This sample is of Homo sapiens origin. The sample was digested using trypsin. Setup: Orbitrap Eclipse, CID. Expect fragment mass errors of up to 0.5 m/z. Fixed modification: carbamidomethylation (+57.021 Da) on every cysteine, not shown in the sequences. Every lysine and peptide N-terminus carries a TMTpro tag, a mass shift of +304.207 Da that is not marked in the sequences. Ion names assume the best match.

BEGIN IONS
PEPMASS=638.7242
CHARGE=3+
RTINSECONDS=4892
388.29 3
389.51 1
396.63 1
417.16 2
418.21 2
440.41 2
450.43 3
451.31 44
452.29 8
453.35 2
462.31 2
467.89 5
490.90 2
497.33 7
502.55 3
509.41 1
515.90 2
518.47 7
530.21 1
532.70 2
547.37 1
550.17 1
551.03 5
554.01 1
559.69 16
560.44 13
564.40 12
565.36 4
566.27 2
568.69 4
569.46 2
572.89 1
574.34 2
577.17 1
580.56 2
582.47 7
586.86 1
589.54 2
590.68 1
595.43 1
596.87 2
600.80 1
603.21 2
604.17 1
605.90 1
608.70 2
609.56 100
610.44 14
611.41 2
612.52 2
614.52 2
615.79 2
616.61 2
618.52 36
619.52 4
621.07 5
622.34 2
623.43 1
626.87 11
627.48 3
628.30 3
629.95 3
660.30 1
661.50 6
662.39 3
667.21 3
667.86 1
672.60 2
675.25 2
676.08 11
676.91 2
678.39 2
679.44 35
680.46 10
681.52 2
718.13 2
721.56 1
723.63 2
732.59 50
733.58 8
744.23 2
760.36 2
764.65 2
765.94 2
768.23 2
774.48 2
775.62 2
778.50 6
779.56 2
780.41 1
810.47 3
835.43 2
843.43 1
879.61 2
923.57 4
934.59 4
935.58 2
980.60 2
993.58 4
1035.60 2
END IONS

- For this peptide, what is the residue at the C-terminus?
  Lysine, K.

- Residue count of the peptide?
  The peptide has 12 residues.

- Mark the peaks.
  451.31: y1 +K
564.40: y2 +L
679.44: y3 +D
778.50: y4 +V
490.90: y6^2 +TT
934.59: b6
467.89: b6^2
1035.60: b7 +T
618.52: b9^2 +TV
676.08: b10^2 +D
732.59: b11^2 +L
559.69: b8-H2O^2
609.56: b9-H2O^2
452.29: y1 13C
565.36: y2 13C
680.46: y3 13C
779.56: y4 13C
935.58: b6 13C

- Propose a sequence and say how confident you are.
  GVIFNVTTVDLK 0.99

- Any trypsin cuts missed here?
  No site was missed.